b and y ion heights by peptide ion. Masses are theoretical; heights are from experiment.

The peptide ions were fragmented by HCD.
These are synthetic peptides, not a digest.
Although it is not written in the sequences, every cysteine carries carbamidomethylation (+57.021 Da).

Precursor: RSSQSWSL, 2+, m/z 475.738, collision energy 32
(132.102 63) = y1
(219.134 79) = y2
(230.119 3) = b4²⁺
(244.140 2) = b2
(273.635 2) = b5²⁺
(331.172 7) = b3
(410.191 4) = b7²⁺
(459.231 38) = b4
(546.263 100) = b5
(732.342 66) = b6
(819.374 41) = b7

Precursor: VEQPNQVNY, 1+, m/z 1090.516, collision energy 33
(296.124 11) = y2
(357.177 51) = b3
(395.193 7) = y3
(523.251 12) = y4
(568.273 29) = b5
(637.294 5) = y5
(696.331 47) = b6
(734.347 100) = y6
(795.400 27) = b7
(862.405 7) = y7

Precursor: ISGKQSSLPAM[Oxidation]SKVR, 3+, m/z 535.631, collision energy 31
(175.119 5) = y1
(201.123 8) = b2
(274.187 3) = y2
(318.679 5) = y5²⁺
(344.685 4) = b7²⁺
(354.197 3) = y6²⁺
(386.240 3) = b4
(402.282 3) = y3
(402.723 100) = y7²⁺
(459.266 7) = y8²⁺
(485.272 1) = b10²⁺
(489.314 14) = y4
(502.781 3) = y9²⁺
(514.298 24) = b5
(546.298 11) = y10²⁺
(601.330 12) = b6
(610.327 11) = y11²⁺
(636.350 11) = y5
(674.374 3) = y12²⁺
(688.362 24) = b7
(702.885 16) = y13²⁺
(707.387 13) = y6
(746.401 34) = y14²⁺
(801.446 20) = b8
(804.440 51) = y7
(917.524 2) = y8
(1004.556 3) = y9
(1091.588 2) = y10